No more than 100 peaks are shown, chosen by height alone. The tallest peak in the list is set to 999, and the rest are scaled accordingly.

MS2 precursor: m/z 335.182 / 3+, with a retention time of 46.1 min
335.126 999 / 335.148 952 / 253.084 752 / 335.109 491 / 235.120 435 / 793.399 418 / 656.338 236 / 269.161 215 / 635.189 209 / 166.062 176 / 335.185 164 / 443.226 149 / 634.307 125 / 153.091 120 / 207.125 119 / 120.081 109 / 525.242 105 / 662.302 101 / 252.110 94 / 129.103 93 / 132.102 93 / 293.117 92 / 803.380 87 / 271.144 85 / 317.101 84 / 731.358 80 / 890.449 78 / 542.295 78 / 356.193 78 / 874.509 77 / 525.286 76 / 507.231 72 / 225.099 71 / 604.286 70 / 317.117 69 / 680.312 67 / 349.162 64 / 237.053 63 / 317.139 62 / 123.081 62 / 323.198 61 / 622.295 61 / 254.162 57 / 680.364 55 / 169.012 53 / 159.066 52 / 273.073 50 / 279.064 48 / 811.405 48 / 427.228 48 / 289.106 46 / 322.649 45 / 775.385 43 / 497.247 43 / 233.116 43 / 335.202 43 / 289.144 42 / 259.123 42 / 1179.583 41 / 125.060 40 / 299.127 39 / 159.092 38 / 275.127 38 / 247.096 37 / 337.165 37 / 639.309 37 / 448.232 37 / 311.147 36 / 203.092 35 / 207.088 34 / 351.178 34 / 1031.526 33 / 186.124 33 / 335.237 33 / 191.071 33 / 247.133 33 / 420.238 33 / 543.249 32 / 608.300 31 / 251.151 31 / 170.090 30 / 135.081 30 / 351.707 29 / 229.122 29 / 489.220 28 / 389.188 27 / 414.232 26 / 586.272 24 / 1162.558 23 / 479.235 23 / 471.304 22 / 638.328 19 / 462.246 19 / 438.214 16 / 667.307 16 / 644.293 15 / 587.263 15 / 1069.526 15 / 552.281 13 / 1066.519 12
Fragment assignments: 132.10 = y1, 251.15 = y2-H2O, 269.16 = y2, 335.19 = parent^3+, 349.16 = internal-PHN, 351.18 = internal-HNV, 356.19 = y3, 438.21 = internal-HNVS, 443.23 = y4, 448.23 = internal-PHNV, 462.25 = b4, 542.30 = y5, 622.30 = internal-PHNVSS, 638.33 = y6-H2O, 639.31 = y6-NH3, 656.34 = y6, 775.39 = y7-H2O, 793.40 = y7, 890.45 = y8
First choice: LPHNVSSHL
ID confidence: almost certain, 99%
PTMs: none | Molecular formula: C44H70N14O13 | Theoretical neutral mass: 1002.5247 Da | Matched intensity: 19% | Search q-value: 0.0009 | Source protein: Hypoxia-inducible factor 1-alpha (HIF1A, Q16665) | Measured neutral mass: 1002.524 Da

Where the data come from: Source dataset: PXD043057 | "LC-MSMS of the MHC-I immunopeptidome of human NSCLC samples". Sampled organism(s): Homo sapiens. Sample conditions: material: lung tumor tissue; clinical group: non-small cell lung carcinoma; extract: MHC class I immunoprecipitation (W6/32), eluted peptides. No enzymatic digestion preceded the measurement of these peptides. Measurements were performed with orbitrap as the instrument.